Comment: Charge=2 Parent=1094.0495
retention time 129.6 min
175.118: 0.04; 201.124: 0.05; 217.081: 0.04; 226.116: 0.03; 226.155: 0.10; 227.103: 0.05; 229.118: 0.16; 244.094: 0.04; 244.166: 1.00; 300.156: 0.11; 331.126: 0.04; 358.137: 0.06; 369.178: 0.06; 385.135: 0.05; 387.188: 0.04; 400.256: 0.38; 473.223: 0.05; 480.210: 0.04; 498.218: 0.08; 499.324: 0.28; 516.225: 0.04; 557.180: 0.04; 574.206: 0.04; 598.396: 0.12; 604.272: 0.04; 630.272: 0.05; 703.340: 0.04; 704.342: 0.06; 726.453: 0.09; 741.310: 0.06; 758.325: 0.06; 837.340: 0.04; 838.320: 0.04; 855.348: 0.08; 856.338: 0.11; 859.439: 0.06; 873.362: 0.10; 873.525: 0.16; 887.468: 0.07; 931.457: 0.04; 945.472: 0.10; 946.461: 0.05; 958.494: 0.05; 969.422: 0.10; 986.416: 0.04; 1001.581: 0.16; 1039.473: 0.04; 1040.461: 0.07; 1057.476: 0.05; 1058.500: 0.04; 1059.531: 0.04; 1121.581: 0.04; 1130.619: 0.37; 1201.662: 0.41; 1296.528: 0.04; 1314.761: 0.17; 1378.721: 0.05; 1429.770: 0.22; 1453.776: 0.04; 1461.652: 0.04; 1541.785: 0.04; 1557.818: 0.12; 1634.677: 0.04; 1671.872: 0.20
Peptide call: IDASENQDLAEQFQVVGVPK
Reliability: very strong
Formula: C95H151N25O34; Error: -0.5 ppm; Matched intensity: 80%; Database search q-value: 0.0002; Taxon: Aquifex aeolicus; Specificity: one end was not made by the enzyme; Stretches of unproven order: I1-D2, G17-V18, P19-K20
Explained peaks: y2 (244.166), y4 (400.256), y5 (499.324), y6 (598.396), y7 (726.453), y8 (873.525), y9 (1001.581), y10 (1130.619), y11 (1201.662), y12 (1314.761), y13 (1429.770), y14 (1557.818), y15 (1671.872), b2 (229.118), b3 (300.156), b4 (387.188), b5 (516.225), b6 (630.272), b7 (758.325), b8 (873.362), b10 (1057.476), b13 (1461.652), y2-H2O (226.155), b4-H2O (369.178), b5-H2O (498.218), b7-NH3 (741.310), b8-H2O (855.348), b8-NH3 (856.338), b9-NH3 (969.422), b10-H2O (1039.473), b10-NH3 (1040.461), a2 (201.124), SE internal (217.081), EN internal (244.094), SEN internal (331.126), NQD internal (358.137)

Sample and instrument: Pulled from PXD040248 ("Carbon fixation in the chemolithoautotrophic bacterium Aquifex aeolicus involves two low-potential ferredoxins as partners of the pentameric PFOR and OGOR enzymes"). Organism: Aquifex aeolicus. Experimental condition: strain: VF5; material: cells; medium: SME mineral medium with thiosulfate under H2/CO2; time: late exponential phase; extract: total protein extract (5% SDS), S-Trap digestion. Digestion was done with trypsin. Spectra were acquired by HCD fragmentation; the instrument was Q Exactive.